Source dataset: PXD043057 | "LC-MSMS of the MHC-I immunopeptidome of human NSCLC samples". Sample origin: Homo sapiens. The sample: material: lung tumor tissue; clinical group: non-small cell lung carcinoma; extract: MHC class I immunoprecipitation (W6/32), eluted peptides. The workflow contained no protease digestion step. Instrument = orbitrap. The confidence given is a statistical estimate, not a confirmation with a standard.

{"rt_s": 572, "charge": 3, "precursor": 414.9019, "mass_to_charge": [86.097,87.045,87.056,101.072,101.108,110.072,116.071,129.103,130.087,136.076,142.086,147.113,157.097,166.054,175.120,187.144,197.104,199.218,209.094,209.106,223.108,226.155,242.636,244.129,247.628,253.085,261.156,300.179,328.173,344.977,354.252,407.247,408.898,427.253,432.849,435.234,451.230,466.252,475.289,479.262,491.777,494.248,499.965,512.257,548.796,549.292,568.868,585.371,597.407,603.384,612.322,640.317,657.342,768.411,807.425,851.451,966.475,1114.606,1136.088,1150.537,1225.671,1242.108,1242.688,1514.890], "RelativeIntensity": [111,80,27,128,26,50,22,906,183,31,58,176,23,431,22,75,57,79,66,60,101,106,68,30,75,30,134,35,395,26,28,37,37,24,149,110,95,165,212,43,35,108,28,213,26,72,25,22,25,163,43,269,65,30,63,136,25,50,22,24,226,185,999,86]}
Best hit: GRNPSQKTINK
Match probability: 99%
Modifications: none | Molecular formula: C51H91N19O17 | Precursor error: -0.1 ppm | Intensity explained: 63% | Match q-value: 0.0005 | Taxon: Homo sapiens | Measured neutral mass: 1241.684 Da | Residues the ladder does not order: G1-N3, P4-S5
Annotated peaks:
- 147.113: y1
- 261.156: y2
- 475.289: y4
- 603.384: y5
- 328.173: b3
- 512.257: b5
- 640.317: b6
- 768.411: b7
- 435.234: b8++
- 491.777: b9++
- 548.796: b10++
- 129.103: y1-H2O
- 130.087: y1-NH3
- 244.129: y2-NH3
- 585.371: y5-H2O
- 197.104: b2-NH3
- 494.248: b5-H2O
- 247.628: b5-H2O++
- 851.451: b8-H2O
- 300.179: a3
- 612.322: a6
- 408.898: prec-H2O+++
- 1242.688: prec
- 86.097: Imm-L/I
- 87.056: Imm-N
- 101.072: Imm-Q
- 101.108: Imm-K